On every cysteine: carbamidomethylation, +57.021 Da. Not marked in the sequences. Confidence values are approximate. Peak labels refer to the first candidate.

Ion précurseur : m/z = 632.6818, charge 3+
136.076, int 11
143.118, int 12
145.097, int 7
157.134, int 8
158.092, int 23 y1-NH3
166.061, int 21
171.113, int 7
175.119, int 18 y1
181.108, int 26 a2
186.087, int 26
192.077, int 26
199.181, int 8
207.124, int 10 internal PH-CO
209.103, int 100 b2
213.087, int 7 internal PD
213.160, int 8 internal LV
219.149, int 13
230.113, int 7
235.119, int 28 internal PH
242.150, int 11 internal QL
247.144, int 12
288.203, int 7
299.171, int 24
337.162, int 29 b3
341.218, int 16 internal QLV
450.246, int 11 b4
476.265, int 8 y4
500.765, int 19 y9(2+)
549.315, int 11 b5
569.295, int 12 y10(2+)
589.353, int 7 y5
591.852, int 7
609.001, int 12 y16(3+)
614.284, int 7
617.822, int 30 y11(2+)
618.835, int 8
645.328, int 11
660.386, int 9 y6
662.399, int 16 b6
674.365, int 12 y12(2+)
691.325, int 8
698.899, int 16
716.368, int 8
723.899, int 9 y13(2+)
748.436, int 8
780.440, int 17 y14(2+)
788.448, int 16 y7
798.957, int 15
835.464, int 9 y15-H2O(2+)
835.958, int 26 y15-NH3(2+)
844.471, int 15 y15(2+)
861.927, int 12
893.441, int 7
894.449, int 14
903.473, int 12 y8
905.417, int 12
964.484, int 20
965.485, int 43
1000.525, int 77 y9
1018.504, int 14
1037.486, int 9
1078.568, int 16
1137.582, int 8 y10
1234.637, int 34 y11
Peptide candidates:
1) AHQLVLPHPDQALAMVR | secure
Modified residues: none | Cleavages seen: 14 of 16 | Measured neutral mass: 1895.024 Da | Residues the ladder does not order: A14-V16

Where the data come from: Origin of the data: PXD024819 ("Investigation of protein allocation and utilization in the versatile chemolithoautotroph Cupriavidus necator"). This sample is of Cupriavidus necator H16 origin. Sample conditions: strain: H16 (DSM 428); genome: GCA_000009285.2; material: whole cells; setting: chemostat steady state; medium: minimal medium, ammonium limitation (fructose carbon source); dilution rate: 0.20 per hour. enzyme=trypsin. The instrument was Q Exactive HF, and the fragmentation method was HCD.